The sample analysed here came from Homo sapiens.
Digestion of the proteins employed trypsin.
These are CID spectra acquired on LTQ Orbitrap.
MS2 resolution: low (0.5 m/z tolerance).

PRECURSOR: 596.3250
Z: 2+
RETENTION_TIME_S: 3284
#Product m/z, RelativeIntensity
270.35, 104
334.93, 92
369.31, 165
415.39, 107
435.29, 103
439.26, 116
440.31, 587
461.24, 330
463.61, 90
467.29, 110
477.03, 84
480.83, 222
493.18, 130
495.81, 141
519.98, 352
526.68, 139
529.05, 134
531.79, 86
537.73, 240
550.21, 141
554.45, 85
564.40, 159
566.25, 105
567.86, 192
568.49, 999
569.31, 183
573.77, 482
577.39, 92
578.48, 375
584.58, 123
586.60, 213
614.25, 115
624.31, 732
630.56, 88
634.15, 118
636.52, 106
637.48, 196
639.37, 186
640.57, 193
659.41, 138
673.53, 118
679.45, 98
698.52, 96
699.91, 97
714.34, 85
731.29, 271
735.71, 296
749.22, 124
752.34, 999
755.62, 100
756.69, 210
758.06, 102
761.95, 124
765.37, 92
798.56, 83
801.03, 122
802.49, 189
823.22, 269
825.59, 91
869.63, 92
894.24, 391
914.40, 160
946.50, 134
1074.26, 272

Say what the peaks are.
461.24,y(5)
624.31,y(6)
752.34,y(7)
823.22,y(8)
894.24,y(9)
369.31,b(4)
440.31,b(5)
568.49,b(6)
731.29,b(7)
946.50,b(10)
714.34,b(7)-NH3
270.35,a(3)
569.31,b(6) M+1

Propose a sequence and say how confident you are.
ALIAAQYSGAQV
Est. probability: 99%
Lower-ranked matches: none in contention

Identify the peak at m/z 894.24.
The m/z 894.24 peak is y(9), meaning the last 9 residues (AAQYSGAQV), charge 1+.

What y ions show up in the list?
y5, y6, y7, y8 and y9.

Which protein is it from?
Elongation factor 1-gamma (EEF1G, P26641), residues 18 to 29.